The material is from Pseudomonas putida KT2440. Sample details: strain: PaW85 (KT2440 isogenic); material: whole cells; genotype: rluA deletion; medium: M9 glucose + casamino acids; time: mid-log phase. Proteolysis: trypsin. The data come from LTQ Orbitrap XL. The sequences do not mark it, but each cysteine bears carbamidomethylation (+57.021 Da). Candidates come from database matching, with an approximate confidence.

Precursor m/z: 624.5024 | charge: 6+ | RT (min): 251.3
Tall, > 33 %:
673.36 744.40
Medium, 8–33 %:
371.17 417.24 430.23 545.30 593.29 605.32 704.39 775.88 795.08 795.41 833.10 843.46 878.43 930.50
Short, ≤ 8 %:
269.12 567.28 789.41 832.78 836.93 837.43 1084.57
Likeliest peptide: QMGVPVHINIEEIRKPELDAMLVAQSVAQQLER (0.60); else anything else (0.40)
Observed mass: 3740.971 Da
What each peak is: y6 = 744.40; y5 = 673.36; y4 = 545.30; y8 = 930.50; y3 = 417.24; y7 = 843.46